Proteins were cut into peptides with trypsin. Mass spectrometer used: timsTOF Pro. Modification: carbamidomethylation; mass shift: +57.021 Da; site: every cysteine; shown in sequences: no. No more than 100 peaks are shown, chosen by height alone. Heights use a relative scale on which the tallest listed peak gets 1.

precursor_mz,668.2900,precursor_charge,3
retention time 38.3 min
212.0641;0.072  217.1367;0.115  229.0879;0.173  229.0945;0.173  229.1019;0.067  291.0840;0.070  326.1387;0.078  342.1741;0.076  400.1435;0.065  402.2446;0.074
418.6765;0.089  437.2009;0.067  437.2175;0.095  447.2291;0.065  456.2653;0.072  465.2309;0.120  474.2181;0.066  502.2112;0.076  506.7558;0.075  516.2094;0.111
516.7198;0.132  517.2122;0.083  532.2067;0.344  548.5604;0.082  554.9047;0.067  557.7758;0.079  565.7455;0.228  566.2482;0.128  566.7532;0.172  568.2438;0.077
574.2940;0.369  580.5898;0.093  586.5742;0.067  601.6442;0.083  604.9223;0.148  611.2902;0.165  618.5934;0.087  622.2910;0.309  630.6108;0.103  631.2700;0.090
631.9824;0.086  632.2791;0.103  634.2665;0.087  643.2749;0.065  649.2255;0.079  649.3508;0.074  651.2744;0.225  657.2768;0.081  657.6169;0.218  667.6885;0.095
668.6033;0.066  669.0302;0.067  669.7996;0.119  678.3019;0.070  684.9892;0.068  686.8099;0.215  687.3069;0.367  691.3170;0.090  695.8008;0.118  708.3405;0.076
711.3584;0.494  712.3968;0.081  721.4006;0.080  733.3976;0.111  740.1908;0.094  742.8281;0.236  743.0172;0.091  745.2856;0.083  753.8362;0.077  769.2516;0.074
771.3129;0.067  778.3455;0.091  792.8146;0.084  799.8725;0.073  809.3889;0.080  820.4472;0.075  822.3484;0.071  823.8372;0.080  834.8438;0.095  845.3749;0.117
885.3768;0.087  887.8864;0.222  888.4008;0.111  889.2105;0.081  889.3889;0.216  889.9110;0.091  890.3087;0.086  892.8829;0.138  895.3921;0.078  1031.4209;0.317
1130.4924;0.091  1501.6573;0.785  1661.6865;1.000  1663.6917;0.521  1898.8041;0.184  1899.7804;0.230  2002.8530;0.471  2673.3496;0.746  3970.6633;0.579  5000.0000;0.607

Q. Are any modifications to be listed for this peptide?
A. No.

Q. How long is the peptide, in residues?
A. It contains 16 residues.

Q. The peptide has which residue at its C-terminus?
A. R, that is, arginine.

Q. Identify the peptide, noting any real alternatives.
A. NNLCEEIVCCHGDQVR (confidence 99%)

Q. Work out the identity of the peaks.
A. 212.0641 b2-NH3, 229.0945 b2, 342.1741 b3, 402.2446 y3, 502.2112 b4, 516.2094 y8++, 517.2122 int NLCE, 532.2067 int LCEE, 565.7455 y9++, 566.2482 y9++ 13C, 566.7532 y9++ 13C2, 574.2940 y5, 622.2910 y10++, 678.3019 y11-NH3++, 686.8099 y11++, 711.3584 y6, 742.8281 y12-NH3++, 792.8146 b13-NH3++, 822.3484 y13-H2O++, 887.8864 y14++, 1031.4209 y8, 1130.4924 y9, 1501.6573 y12, 1661.6865 y13, 2002.8530 prec

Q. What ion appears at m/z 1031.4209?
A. m/z 1031.4209 is identified as y8, representing the last 8 residues (CCHGDQVR), charge 1+.

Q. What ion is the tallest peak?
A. m/z 1661.6865 represents y13, namely the last 13 residues (CEEIVCCHGDQVR), charge 1+.

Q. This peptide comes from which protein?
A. Centrosomal protein of 76 kDa (OKA104_LOCUS5232, A0A818LCM3, Adineta steineri), residues 631 to 646 (shared; other genes: 6).